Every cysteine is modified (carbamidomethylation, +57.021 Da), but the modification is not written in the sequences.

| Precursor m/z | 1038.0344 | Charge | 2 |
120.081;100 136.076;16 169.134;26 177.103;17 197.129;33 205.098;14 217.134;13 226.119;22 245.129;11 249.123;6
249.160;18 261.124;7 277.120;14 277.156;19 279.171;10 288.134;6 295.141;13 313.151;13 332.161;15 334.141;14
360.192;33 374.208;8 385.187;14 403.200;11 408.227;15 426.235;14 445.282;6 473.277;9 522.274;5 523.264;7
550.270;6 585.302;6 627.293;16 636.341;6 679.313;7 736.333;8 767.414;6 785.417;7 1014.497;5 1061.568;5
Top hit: IYPVYPQSLPFSAFEGFL - 85%; alternatively something else - 15%
PTMs: none | Precursor error: +4.4 ppm | Explained intensity: 57% | Bond coverage: 6 of 17 | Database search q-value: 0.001 | Specificity: one end was not made by the enzyme | Residues the ladder does not order: I1-Y2, P6-L9, P10-G16, F17-L18
Matched peaks:
120.081;100 [imm. F] 136.076;16 [imm. Y] 169.134;26 [?] 177.103;17 [?] 197.129;33 [?] 205.098;14 [?] 217.134;13 [?] 226.119;22 [?] 245.129;11 [?] 249.123;6 [?]
249.160;18 [a2] 261.124;7 [?] 277.120;14 [?] 277.156;19 [b2] 279.171;10 [y2] 288.134;6 [?] 295.141;13 [internal PQS-H2O] 313.151;13 [internal PQS] 332.161;15 [internal PFS] 334.141;14 [internal FEG]
360.192;33 [internal YPV] 374.208;8 [b3] 385.187;14 [?] 403.200;11 [internal PFSA] 408.227;15 [?] 426.235;14 [internal PQSL] 445.282;6 [a4] 473.277;9 [b4] 522.274;5 [?] 523.264;7 [?]
550.270;6 [internal PFSAF] 585.302;6 [internal PVYPQ] 627.293;16 [?] 636.341;6 [b5] 679.313;7 [internal PFSAFE] 736.333;8 [?] 767.414;6 [?] 785.417;7 [?] 1014.497;5 [y9] 1061.568;5 [b9]

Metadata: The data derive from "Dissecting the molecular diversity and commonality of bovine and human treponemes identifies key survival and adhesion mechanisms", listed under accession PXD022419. The sample: material: cell pellet. The peptides come from proteins digested with trypsin. Spectra from Q Exactive.